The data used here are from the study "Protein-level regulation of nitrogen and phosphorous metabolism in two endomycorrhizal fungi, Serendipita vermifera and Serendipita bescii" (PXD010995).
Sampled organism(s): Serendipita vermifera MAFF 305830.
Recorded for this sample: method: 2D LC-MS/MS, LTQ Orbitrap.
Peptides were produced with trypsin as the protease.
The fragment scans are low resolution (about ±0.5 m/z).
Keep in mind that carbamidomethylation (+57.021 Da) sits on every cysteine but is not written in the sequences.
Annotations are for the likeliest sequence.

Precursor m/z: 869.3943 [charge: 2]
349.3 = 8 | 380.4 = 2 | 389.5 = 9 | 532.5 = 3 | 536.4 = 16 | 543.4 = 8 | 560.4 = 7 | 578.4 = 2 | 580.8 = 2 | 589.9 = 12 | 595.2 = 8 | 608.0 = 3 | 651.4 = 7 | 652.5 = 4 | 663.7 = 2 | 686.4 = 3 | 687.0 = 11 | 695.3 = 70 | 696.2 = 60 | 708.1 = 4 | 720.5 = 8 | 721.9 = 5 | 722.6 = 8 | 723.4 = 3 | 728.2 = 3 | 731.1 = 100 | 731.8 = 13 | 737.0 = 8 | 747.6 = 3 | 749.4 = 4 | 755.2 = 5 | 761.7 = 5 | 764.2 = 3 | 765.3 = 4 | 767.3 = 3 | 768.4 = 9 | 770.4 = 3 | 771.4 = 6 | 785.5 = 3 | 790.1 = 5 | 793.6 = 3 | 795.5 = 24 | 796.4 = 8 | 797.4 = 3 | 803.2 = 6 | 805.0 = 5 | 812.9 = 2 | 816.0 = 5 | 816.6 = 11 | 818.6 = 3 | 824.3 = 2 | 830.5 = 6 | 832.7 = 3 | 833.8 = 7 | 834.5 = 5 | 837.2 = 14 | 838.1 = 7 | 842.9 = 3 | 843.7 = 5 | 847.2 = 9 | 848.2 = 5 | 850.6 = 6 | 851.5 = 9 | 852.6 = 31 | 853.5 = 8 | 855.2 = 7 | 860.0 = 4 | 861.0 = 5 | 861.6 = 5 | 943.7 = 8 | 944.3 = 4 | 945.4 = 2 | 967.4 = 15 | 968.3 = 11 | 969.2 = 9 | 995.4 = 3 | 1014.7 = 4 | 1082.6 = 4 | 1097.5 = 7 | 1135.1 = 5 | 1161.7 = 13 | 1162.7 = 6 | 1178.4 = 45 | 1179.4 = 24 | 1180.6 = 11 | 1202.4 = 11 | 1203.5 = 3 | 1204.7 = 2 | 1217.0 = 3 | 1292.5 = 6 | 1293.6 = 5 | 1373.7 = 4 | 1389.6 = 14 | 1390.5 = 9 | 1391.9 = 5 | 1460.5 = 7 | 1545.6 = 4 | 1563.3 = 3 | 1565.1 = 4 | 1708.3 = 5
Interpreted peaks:
mz,ion
349.3,b3
389.5,y3
536.4,y4
543.4,b5-NH3
560.4,b5
589.9,y11(2+)
651.4,y5
695.3,y13(2+)
731.1,y14(2+)
771.4,b7
795.5,y7
796.4,y7 M+1
967.4,y9
968.3,y9 M+1
1178.4,y11
1179.4,y11 M+1
1202.4,b12
1203.5,b12 M+1
1292.5,y12
1293.6,y12 M+1
1389.6,y13
1390.5,y13 M+1
1545.6,b15-H2O
Suggested sequence: YNAPNPNGDSGDFTIR (99%)
Elemental formula: C74H108N22O27 | Precursor error: -0.8 ppm | Explained intensity: 47%